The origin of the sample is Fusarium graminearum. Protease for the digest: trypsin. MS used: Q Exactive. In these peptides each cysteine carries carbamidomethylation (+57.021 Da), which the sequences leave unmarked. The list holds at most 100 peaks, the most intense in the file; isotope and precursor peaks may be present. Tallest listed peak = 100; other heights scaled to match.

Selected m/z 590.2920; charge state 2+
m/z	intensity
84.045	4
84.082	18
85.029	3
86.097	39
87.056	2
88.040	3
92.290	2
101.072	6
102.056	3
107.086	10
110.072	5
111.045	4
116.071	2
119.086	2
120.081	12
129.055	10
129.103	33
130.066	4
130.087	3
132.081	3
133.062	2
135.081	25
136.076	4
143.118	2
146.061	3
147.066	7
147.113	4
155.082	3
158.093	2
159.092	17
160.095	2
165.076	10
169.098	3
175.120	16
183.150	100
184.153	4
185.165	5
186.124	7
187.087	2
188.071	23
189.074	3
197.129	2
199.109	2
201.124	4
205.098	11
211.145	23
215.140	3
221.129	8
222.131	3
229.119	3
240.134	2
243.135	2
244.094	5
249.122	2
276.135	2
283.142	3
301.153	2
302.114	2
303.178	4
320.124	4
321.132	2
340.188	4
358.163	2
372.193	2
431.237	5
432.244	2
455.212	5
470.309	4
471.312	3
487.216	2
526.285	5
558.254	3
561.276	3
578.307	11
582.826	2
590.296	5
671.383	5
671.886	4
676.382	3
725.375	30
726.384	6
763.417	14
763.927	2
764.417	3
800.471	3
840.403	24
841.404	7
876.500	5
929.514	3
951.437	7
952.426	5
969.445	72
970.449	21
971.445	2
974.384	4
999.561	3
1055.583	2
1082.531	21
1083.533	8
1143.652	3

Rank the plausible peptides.
PIEDFFQQR - 0.99

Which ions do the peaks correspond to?
183.150 a2
969.445 y7
86.097 imm(L/I)
725.375 y5
840.403 y6
211.145 b2
1082.531 y8
970.449 y7 isotope
175.120 y1
120.081 imm(F)
578.307 y4
1083.533 y8 isotope
841.404 y6 isotope
951.437 y7-H2O
101.072 imm(Q)
726.384 y5 isotope
455.212 b4
590.296 precursor 2+
952.426 y7-NH3
431.237 y3
84.045 imm(E-H2O)
184.153 a2 isotope
303.178 y2
340.188 b3
88.040 imm(D)
215.140 IE-CO internal
561.276 y4-NH3
102.056 imm(E)
971.445 y7 2nd isotope
358.163 IED internal
276.135 FQ internal
432.244 y3 isotope
158.093 y1-NH3
243.135 IE internal

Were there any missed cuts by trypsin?
Zero missed sites.

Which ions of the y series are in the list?
y1, y2, y3, y4, y5, y6, y7 and y8.